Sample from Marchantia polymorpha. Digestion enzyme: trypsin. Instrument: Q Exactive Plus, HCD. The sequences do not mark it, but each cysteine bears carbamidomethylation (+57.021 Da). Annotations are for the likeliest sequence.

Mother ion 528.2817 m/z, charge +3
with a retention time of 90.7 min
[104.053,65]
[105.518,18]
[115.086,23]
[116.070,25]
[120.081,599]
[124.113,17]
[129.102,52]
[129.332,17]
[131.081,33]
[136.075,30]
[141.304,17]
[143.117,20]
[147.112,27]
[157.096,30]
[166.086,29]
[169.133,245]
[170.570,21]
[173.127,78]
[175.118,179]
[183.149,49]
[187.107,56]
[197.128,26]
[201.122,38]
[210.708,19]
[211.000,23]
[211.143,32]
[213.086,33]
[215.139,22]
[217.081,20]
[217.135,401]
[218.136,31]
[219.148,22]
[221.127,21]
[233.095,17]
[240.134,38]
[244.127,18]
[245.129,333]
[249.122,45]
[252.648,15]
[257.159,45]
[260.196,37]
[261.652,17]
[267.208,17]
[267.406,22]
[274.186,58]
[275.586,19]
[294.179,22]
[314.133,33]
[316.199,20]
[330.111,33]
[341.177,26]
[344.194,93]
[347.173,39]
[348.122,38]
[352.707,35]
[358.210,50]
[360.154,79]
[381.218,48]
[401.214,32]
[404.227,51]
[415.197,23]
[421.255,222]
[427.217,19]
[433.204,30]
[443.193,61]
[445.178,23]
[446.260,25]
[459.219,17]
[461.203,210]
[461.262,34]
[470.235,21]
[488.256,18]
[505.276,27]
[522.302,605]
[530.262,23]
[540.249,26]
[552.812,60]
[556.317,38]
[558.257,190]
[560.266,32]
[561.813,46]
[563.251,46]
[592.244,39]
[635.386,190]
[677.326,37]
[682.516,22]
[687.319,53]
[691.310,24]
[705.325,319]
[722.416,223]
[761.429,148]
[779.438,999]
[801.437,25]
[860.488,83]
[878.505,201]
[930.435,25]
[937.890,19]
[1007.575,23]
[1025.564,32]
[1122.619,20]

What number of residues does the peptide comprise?
14 residues long.

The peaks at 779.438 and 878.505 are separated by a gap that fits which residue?
The spacing comes out at 99.067. That corresponds to valine (V), residue mass 99.068.

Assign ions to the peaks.
m/z 175.118: y1 +R
m/z 274.186: y2 +V
m/z 421.255: y3 +F
m/z 522.302: y4 +T
m/z 261.652: y4++
m/z 635.386: y5 +L
m/z 722.416: y6 +S
m/z 779.438: y7 +G
m/z 878.505: y8 +V
m/z 1025.564: y9 +F
m/z 1122.619: y10 +P
m/z 561.813: y10++
m/z 245.129: b2 +IM
m/z 461.203: b4 +TD
m/z 558.257: b5 +P
m/z 705.325: b6 +F
m/z 257.159: y2-NH3
m/z 404.227: y3-NH3
m/z 505.276: y4-NH3
m/z 252.648: y4-H2O++
m/z 352.707: y6-H2O++
m/z 761.429: y7-H2O
m/z 381.218: y7-H2O++
m/z 860.488: y8-H2O
m/z 1007.575: y9-H2O
m/z 552.812: y10-H2O++
m/z 443.193: b4-H2O
m/z 540.249: b5-H2O
m/z 687.319: b6-H2O
m/z 930.435: b9-H2O
m/z 217.135: a2
m/z 530.262: a5
m/z 677.326: a6
m/z 129.102: internal VG-CO
m/z 157.096: internal VG
m/z 173.127: internal SL-CO
m/z 197.128: internal LT-H2O
m/z 201.122: internal SL
m/z 213.086: internal DP
m/z 215.139: internal LT
m/z 217.081: internal TD
m/z 221.127: internal TF-CO
m/z 233.095: internal MT
m/z 244.127: internal VGS
m/z 249.122: internal TF
m/z 314.133: internal TDP
m/z 330.111: internal MTD-H2O
m/z 344.194: internal PFV
m/z 348.122: internal MTD
m/z 360.154: internal DPF
m/z 401.214: internal PFVG
m/z 459.219: internal DPFV
m/z 104.053: immonium M
m/z 120.081: immonium F
m/z 218.136: a2 isotope

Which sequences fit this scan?
IMTDPFVGSLTFVR (confident)

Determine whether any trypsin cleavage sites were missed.
None.